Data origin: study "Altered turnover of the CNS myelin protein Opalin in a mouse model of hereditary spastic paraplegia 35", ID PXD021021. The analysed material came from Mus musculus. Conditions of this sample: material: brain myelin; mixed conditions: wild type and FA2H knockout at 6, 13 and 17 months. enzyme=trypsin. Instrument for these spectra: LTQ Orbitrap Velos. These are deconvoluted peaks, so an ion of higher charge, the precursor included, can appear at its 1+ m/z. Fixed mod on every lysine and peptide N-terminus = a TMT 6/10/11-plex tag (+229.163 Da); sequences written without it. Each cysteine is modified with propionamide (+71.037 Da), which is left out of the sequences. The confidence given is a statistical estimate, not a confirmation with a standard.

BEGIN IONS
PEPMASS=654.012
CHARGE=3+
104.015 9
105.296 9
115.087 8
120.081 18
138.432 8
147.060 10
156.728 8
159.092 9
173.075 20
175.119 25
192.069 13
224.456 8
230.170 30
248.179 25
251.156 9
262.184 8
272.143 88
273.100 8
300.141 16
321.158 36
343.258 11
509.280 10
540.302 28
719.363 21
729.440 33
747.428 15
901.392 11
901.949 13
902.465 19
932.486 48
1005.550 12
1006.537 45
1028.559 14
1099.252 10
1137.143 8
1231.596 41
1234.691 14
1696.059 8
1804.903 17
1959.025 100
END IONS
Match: LALSDSPDGRPGGFWR [strong]
Modified residues: only the fixed ones; Formula: C85[13C]4H135N24[15N]O25; Monoisotopic mass: 1959.0165 Da; Explained intensity: 28%; Cleavages seen: 5 of 15; Species: Mus musculus; Observed mass: 1959.014 Da
Interpreted peaks: 120.081 F immonium; 159.092 W immonium; 175.119 y1; 230.170 tag ion; 343.258 b1; 719.363 y6; 729.440 b5; 932.486 y8; 1231.596 y11